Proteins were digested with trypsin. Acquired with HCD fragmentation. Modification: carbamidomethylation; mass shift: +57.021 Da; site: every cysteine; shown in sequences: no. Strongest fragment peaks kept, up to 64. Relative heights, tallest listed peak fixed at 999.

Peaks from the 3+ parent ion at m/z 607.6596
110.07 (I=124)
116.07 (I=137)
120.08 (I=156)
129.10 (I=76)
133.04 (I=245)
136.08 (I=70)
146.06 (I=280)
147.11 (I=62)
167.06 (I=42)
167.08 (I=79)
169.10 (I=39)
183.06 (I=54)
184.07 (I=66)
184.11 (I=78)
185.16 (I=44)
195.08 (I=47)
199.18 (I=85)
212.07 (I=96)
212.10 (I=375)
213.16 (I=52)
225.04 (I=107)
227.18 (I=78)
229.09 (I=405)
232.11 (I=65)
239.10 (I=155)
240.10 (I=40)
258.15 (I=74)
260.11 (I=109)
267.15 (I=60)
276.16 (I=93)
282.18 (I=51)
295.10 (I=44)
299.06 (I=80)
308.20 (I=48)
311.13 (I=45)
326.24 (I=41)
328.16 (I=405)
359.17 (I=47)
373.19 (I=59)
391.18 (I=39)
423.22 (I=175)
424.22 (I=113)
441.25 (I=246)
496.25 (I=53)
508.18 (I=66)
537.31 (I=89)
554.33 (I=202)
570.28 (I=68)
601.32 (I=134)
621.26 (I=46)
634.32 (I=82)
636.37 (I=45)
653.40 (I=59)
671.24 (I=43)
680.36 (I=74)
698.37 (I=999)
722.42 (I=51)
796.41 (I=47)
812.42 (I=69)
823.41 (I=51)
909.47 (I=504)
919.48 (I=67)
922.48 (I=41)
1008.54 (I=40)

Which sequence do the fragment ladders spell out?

Precursor at m/z 607.6596 and 3+, hence neutral mass 1819.957 Da.

y fragments, read from the C-terminus, starting with one water and one proton (19.018):
y1 147.11: +128.09 = K
y2 276.16: +129.05 = E
y3 391.18: +115.02 = D
y5 601.32: +210.14 = a gap consistent with L/I + P
y6 698.37: +97.05 = P
y7 812.42: +114.05 = N
y8 909.47: +97.05 = P
y9 1008.54: +99.07 = V
From the last y ion up to MH+: 812.42 = residues left unassigned

Here is the b series, read from the N-terminus and starting from a proton (1.007):
b2 229.09: +228.08 = a gap consistent with M + P, or N + N
b3 328.16: +99.07 = V
b4 441.25: +113.09 = L/I
b5 554.33: +113.08 = L/I
b6 653.40: +99.07 = V

From b 653.40, y 1008.54 and the neutral mass: 160.03 = C(+57.02)

Reading, N- to C-terminus: <228.08>VLLVCVPNP<210.14>DEK (unresolved stretches are given as masses). Read L as L or I.

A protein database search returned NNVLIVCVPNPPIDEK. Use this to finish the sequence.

Gap 228.08 -> NN (228.086)
Gap 210.14 -> PI (210.137)
Calculated mass 1819.950 Da; observed 1819.957 Da.

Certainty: very strong, 99%
Annotated peaks: 129.10 = y1-H2O, 133.04 = C(cam) immonium, 147.11 = y1, 184.11 = PN-CO internal, 185.16 = VL-CO internal, 199.18 = LI-CO internal, 212.07 = b2-NH3, 212.10 = PN internal, 213.16 = VL internal, 227.18 = LI internal, 229.09 = b2, 232.11 = VC-CO internal, 258.15 = y2-H2O, 260.11 = VC internal, 276.16 = y2, 308.20 = PPI internal, 311.13 = b3-NH3, 326.24 = VLI internal, 328.16 = b3, 359.17 = VCV internal, 373.19 = IVC internal, 391.18 = y3, 423.22 = PPID internal, 424.22 = b4-NH3, 441.25 = b4, 537.31 = b5-NH3, 554.33 = b5, 601.32 = y5, 634.32 = y11^2, 636.37 = b6-NH3, 653.40 = b6, 680.36 = y6-H2O, 698.37 = y6, 796.41 = b7-NH3, 812.42 = y7, 909.47 = y8, 1008.54 = y9